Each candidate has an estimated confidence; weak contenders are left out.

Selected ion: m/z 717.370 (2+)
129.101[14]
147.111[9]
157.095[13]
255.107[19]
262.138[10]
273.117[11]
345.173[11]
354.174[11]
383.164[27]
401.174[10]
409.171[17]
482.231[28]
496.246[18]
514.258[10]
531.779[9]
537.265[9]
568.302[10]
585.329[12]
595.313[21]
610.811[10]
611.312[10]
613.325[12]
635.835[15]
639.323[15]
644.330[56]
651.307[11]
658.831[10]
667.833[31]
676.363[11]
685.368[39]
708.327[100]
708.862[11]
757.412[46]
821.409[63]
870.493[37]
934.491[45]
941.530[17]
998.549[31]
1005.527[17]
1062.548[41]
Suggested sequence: VGGGTGALIGNKM(ox)DK
How sure: 99%
Could also be: none found
PTMs: oxidation on M13; Chemical formula: C59H104N18O21S; Calculated mass: 1432.7344 Da; Bonds covered: 13 of 14; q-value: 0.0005; From protein: OmpA/MotB domain protein (Fjoh_0258, A5FNC8); Location: 69-83; Observed mass: 1432.725 Da
Annotated peaks:
y1: 147.111
y2: 262.138
y3: 409.171
y4: 537.265
y5: 651.307
y6: 708.327
y7: 821.409
y8: 934.491
y9: 1005.527
y10: 1062.548
y10++: 531.779
y12++: 610.811
y13++: 639.323
y14++: 667.833
b2: 157.095
b8: 613.325
y3-CH4SO: 345.173
y6-CH4SO: 644.330
y7-CH4SO: 757.412
y8-CH4SO: 870.493
y9-CH4SO: 941.530
y10-CH4SO: 998.549
y14-CH4SO++: 635.835
y14-H2O++: 658.831
b5-H2O: 354.174
b7-H2O: 482.231
b8-H2O: 595.313
a2: 129.101
a8: 585.329
precursor-CH4SO++: 685.368
int GGGT: 273.117
y12++ M+1: 611.312

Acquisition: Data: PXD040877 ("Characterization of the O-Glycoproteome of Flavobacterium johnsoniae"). Biological source: Flavobacterium johnsoniae UW101. The sample: strain: UW101; material: soluble fraction; extract: SDS-PAGE gel bands, trypsin digest. The digestion used trypsin. Mass spectrometer: Orbitrap Fusion Lumos.